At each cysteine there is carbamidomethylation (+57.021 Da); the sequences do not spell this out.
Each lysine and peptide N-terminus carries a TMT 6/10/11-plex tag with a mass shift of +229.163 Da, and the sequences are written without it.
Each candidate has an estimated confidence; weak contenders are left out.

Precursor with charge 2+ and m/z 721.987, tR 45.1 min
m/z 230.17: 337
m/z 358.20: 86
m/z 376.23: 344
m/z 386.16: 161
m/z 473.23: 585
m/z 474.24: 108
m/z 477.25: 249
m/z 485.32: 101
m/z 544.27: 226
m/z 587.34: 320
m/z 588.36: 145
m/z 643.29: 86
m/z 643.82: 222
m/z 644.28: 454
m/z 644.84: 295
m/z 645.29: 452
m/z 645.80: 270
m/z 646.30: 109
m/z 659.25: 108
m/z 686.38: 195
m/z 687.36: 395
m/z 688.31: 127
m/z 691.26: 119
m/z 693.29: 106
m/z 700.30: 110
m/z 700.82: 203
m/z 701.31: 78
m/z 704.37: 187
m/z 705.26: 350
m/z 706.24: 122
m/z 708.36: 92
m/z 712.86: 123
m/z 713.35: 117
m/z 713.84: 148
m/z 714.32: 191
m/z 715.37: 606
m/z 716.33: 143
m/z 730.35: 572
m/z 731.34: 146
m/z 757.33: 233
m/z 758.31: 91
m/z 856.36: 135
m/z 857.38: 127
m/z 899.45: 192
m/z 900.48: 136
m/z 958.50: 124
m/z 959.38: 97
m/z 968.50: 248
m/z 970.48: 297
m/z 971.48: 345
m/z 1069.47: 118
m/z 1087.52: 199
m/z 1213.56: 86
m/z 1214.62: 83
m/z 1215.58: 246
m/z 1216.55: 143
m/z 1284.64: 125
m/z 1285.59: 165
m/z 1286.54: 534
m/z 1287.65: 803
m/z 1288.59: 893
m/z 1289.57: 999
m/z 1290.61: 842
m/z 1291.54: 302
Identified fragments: 376.23 -> y1, 473.23 -> y2, 700.30 -> y4, 757.33 -> y5, 686.38 -> b2, 970.48 -> b5, 358.20 -> y1-H2O, 715.37 -> a3, 587.34 -> y3 or b1, 712.86 -> p-H2O 2+, 474.24 -> y2 13C, 758.31 -> y5 13C
Peptide candidates:
#1 KVGINPK	0.90
Modifications: only the fixed ones
Chemical formula: C58[13C]12H122N13[15N]3O15
Calculated monoisotopic mass: 1441.9589 Da
Matched intensity: 19%
Cleavages seen: 4 of 6
Order not fixed by the main ion series: K1-V2, I4-N5

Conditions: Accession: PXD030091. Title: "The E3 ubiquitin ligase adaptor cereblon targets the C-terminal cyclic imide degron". Organisms in this study: Homo sapiens and Bos taurus. Experimental condition: strain: MM.1S; material: cells. Protease used: trypsin. Instrument = Orbitrap Fusion Lumos; fragmentation = CID. Fragment tolerance: 0.5 m/z.